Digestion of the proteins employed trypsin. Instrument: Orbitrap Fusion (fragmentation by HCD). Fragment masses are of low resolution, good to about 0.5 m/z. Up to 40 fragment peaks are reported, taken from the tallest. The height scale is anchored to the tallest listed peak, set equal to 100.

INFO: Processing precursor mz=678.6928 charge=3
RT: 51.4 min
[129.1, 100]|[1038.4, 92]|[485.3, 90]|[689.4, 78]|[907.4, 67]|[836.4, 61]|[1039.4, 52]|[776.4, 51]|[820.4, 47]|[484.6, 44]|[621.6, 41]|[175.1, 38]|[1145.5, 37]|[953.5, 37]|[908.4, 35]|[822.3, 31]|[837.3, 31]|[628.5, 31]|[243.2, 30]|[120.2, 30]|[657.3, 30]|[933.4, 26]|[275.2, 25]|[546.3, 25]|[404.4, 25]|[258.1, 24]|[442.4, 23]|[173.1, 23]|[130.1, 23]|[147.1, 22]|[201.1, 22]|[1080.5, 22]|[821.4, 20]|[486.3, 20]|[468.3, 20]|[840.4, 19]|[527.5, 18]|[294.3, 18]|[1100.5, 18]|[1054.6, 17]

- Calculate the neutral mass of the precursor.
  2033.057 Da, the result of (m/z minus 1.00728) times 3.

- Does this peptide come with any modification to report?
  No modifications to list.

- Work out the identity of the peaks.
  175.1: y1, 689.4: y6, 836.4: y7, 907.4: y8, 1038.4: y9, 840.4: y15++, 953.5: y17++, 442.4: b8++, 120.2: imm(F), 837.3: y7 isotope, 908.4: y8 isotope, 1039.4: y9 isotope

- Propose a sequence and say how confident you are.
  KINKPGNMIMAFSNLAER
Reliability: 99%

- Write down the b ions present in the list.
  b8.

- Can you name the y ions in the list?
  y1, y6, y7, y8, y9, y15 and y17.